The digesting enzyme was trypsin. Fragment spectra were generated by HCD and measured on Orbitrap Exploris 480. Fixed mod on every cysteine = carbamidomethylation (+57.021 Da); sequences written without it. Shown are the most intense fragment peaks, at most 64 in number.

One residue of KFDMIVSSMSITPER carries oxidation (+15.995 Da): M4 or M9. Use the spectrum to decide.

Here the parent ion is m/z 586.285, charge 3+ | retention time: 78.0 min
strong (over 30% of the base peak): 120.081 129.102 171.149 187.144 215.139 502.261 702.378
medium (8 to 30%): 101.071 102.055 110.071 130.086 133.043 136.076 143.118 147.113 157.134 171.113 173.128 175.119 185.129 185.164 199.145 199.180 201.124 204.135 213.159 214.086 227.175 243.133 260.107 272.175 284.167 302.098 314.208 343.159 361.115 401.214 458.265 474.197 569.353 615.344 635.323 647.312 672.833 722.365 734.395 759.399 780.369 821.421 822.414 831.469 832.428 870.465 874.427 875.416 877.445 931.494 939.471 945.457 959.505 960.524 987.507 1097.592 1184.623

Compatible with b5 at 635.323, b6 at 734.395 and b7 at 821.421: M9. Not compatible: M4. It is on M9, making the peptide KFDMIVSSM[Oxidation]SITPER.

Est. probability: 90%
Annotated peaks: 102.055: imm(E); 120.081: imm(F); 175.119: y1; 401.214: y3; 502.261: y4; 615.344: y5; 635.323: b5; 702.378: y6; 734.395: b6; 821.421: b7
Looks chimeric with: TIVVCSGGLDSVTLAHK [z=3] - 147.113: y1; 215.139: b2; 314.208: b3; 870.465: y8; 1097.592: y11; 1184.623: y12